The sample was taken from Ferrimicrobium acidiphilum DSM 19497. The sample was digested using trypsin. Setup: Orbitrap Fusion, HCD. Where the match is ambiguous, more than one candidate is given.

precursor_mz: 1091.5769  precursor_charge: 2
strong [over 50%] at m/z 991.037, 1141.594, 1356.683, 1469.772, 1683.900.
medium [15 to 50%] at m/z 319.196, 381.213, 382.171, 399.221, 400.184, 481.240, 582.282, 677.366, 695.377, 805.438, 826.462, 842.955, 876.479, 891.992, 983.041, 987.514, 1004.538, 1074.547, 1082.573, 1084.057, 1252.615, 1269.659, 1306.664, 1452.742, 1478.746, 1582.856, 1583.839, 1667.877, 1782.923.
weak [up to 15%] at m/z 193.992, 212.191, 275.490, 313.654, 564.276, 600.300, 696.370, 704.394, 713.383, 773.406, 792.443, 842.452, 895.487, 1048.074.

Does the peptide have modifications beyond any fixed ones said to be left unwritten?
No reportable modification.

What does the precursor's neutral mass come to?
Mass (neutral) 2181.139 Da, computed as (m/z − 1.00728) × 2.

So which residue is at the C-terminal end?
K, that is, lysine.

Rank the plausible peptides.
1. SNPTVTILSQHQATNGTLTAK | confident, 99%

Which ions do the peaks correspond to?
319.196 -> y3, 382.171 -> b4-18, 399.221 -> int PTVT, 400.184 -> b4, 481.240 -> b5-18, 582.282 -> b6-18, 600.300 -> b6, 695.377 -> b7-18, 696.370 -> b7-17, 704.394 -> y7, 713.383 -> b7, 805.438 -> y8, 826.462 -> b8, 842.452 -> y16^2, 842.955 -> y16^2 isotope, 876.479 -> y9, 891.992 -> y17^2, 895.487 -> b9-18, 987.514 -> y10-17, 991.037 -> y19^2, 1004.538 -> y10, 1048.074 -> y20^2, 1082.573 -> parent-18^2, 1141.594 -> y11, 1252.615 -> y12-17, 1269.659 -> y12, 1306.664 -> b12, 1356.683 -> y13, 1452.742 -> y14-17, 1469.772 -> y14, 1478.746 -> b14, 1582.856 -> y15, 1683.900 -> y16

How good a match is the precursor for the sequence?
Theoretical m/z 1091.5768; mass error +0.1 ppm.

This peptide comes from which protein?
Bacterial membrane protein YfhO (FEAC_03120, A0A0D8FXK0), residues 767 to 787.

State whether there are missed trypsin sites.
None present.

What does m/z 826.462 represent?
m/z 826.462, ion b8, the first 8 residues (SNPTVTIL), charge 1+.